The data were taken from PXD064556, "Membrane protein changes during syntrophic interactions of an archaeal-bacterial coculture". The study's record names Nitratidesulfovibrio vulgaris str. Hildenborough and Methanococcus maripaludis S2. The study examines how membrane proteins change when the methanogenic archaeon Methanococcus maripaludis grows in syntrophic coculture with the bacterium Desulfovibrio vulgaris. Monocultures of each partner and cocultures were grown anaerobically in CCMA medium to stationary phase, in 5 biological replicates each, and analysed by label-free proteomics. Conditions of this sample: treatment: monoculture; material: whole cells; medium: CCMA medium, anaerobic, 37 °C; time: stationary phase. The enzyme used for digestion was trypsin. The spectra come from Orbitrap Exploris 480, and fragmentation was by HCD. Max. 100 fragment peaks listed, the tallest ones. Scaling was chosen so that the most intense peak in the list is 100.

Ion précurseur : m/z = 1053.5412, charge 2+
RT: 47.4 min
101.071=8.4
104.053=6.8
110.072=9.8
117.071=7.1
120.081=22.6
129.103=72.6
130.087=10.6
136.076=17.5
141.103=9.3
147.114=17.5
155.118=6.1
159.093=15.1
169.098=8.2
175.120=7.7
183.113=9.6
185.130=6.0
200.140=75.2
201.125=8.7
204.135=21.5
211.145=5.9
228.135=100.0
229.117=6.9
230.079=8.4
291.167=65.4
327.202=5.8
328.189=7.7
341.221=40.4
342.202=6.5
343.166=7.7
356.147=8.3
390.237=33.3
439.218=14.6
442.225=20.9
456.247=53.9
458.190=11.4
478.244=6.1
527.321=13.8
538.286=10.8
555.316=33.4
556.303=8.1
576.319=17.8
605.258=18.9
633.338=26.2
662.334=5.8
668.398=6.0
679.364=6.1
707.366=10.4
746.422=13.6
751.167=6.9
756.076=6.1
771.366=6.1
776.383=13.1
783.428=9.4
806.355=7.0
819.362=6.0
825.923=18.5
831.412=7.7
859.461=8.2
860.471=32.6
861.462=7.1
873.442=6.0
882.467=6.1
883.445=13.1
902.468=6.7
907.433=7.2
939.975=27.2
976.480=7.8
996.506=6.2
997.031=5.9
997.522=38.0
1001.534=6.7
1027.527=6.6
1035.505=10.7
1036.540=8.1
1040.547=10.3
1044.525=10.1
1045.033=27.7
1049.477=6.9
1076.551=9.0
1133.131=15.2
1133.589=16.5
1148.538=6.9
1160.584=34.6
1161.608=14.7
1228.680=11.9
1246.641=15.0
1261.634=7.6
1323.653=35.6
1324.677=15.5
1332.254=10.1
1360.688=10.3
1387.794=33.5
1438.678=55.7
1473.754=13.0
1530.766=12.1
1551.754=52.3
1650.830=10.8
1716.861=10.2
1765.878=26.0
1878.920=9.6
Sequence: NLIDVLDYYHNLGWVSGK (confidence 99%)
Calculated mass: 2105.0582 Da; Intensity explained: 69%; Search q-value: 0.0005; Source protein: Flagella accessory protein D (flaD, Q6LWN9); Protein positions: 233-250; Termini: one end was not made by the enzyme
Fragment annotation: 147.114 [y(1)], 204.135 [y(2)], 291.167 [y(3)], 390.237 [y(4)], 576.319 [y(5)], 633.338 [y(6)], 746.422 [y(7)], 860.471 [y(8)], 997.522 [y(9)], 1160.584 [y(10)], 1323.653 [y(11)], 662.334 [y(11)^2], 1438.678 [y(12)], 1551.754 [y(13)], 776.383 [y(13)^2], 1650.830 [y(14)], 825.923 [y(14)^2], 1765.878 [y(15)], 883.445 [y(15)^2], 1878.920 [y(16)], 939.975 [y(16)^2], 996.506 [y(17)^2], 228.135 [b(2)], 341.221 [b(3)], 456.247 [b(4)], 555.316 [b(5)], 668.398 [b(6)], 783.428 [b(7)], 1473.754 [b(12)], 1530.766 [b(13)], 1716.861 [b(14)], 129.103 [y(1)-H2O], 130.087 [y(1)-NH3], 439.218 [b(4)-NH3], 538.286 [b(5)-NH3], 200.140 [a(2)], 527.321 [a(5)], 1044.525 [parent-H2O^2], 1045.033 [parent-NH3^2], 201.125 [int(ID-CO)], 229.117 [int(ID)], 328.189 [int(IDV)], 342.202 [int(LID)], 110.072 [immonium H], 136.076 [immonium Y], 159.093 [immonium W]